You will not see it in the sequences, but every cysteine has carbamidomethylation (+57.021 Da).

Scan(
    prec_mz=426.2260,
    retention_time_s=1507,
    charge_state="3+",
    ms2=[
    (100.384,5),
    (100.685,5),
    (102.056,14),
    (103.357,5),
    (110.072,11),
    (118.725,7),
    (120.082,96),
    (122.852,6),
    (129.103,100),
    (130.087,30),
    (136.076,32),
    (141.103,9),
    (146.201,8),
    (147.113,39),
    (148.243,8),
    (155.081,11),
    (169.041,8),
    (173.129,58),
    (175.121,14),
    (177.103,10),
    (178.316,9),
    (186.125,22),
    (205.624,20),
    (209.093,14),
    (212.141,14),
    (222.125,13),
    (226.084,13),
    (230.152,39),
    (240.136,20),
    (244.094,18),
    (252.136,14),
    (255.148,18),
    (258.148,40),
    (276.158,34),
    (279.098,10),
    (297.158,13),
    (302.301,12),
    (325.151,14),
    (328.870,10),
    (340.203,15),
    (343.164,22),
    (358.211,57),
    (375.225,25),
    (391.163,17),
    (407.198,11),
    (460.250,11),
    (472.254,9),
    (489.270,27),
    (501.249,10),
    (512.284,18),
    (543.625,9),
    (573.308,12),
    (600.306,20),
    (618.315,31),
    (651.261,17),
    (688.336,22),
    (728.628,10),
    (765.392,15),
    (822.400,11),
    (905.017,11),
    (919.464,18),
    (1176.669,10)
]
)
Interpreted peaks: y1 +K at 147.113 | y2 +E at 276.158 | y3 +V at 375.225 | y4 +N at 489.270 | y5 +E at 618.315 | y6 +F at 765.392 | y7 +G at 822.400 | y8 +P at 919.464 | b2 +TK at 230.152 | b3 +Q at 358.211 | b5 +PG at 512.284 | b9²⁺ at 501.249 | y1-H2O at 129.103 | y1-NH3 at 130.087 | y2-H2O at 258.148 | y5-H2O at 600.306 | b2-H2O at 212.141 | b3-H2O at 340.203 | int(PG) at 155.081 | int(EN-H2O) at 226.084 | int(EN) at 244.094 | int(ENV-H2O) at 325.151 | int(ENV) at 343.164 | int(FEN) at 391.163 | imm E at 102.056 | imm F at 120.082
Peptide call: TKQPGFENVEK 0.99
Mods: none
Calculated monoisotopic mass: 1275.6459 Da
Order taken from the database: T1-K2

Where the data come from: Proteolysis: trypsin. Run on Orbitrap Fusion Lumos, fragmented with HCD.